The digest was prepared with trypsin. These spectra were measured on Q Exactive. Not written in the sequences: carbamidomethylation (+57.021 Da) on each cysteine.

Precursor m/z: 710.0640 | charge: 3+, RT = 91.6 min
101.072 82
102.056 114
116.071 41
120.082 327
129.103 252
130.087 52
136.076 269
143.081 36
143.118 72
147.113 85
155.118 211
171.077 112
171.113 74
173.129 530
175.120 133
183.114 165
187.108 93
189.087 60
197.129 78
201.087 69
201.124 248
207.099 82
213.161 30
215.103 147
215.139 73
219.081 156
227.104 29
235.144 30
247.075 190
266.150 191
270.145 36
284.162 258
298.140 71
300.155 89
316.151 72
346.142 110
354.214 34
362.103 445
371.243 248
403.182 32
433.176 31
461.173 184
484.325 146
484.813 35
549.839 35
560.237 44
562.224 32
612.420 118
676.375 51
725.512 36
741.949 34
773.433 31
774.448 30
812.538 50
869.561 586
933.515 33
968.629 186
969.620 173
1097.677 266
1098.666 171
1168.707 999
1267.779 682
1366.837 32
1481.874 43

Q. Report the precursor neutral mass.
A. That works out to 2127.170 Da: (m/z − 1.00728) × 3.

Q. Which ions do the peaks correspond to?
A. 175.120 is y1 +R, 371.243 is y3 +PV, 484.325 is y4 +L, 612.420 is y5 +K, 725.512 is y6 +L, 812.538 is y7 +S, 869.561 is y8 +G, 968.629 is y9 +V, 484.813 is y9++, 1097.677 is y10 +E, 1168.707 is y11 +A, 1267.779 is y12 +V, 1366.837 is y13 +V, 1481.874 is y14 +D, 201.124 is b2 +LS, 354.214 is y3-NH3, 183.114 is b2-H2O, 284.162 is b3-H2O, 173.129 is a2, 143.118 is internal-VA-CO, 171.077 is internal-ST-H2O, 171.113 is internal-VA, 187.108 is internal-VD-CO, 189.087 is internal-ST, 197.129 is internal-PV, 201.087 is internal-AE, 215.103 is internal-VD, 219.081 is internal-DM-CO, 247.075 is internal-DM, 298.140 is internal-TVD-H2O, 300.155 is internal-VAE, 316.151 is internal-TVD, 346.142 is internal-VDM, 362.103 is internal-DMD, 403.182 is internal-STVD, 461.173 is internal-VDMD, 102.056 is immonium E

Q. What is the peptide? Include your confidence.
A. {"LSTVDMDVVAEVGSLKLPVR": "99%"}